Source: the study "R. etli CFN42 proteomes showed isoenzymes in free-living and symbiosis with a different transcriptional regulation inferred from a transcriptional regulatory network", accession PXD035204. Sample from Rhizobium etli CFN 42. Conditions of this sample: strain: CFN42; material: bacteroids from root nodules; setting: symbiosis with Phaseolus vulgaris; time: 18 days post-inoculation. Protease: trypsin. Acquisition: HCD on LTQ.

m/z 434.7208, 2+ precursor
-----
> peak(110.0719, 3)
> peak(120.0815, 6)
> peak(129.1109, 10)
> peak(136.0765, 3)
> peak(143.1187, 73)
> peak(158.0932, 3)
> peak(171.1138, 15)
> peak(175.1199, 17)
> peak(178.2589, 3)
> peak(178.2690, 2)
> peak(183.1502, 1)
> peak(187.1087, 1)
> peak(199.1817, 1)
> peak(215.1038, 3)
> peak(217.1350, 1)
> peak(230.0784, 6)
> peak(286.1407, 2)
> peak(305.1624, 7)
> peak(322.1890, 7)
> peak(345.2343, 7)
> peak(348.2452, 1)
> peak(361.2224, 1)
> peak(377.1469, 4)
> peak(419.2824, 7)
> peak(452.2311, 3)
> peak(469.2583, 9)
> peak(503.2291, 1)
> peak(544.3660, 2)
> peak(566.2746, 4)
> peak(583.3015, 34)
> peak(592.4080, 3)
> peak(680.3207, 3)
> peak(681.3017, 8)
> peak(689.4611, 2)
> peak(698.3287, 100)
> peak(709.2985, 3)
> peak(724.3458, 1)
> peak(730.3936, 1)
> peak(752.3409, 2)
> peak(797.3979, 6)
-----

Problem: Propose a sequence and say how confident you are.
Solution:
1. AVDNFFR (99%)

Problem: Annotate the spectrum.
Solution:
- Imm-F, 120.0815
- a(2), 143.1187
- y(1)-NH3, 158.0932
- b(2), 171.1138
- y(1), 175.1199
- int. VD-CO, 187.1087
- int. VD, 215.1038
- int. DN, 230.0784
- b(3), 286.1407
- y(2)-NH3, 305.1624
- y(2), 322.1890
- int. DNF, 377.1469
- y(3)-NH3, 452.2311
- y(3), 469.2583
- y(4)-NH3, 566.2746
- y(4), 583.3015
- y(5)-H2O, 680.3207
- y(5)-NH3, 681.3017
- y(5), 698.3287
- y(6), 797.3979

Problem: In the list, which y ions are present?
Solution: y1, y2, y3, y4, y5 and y6.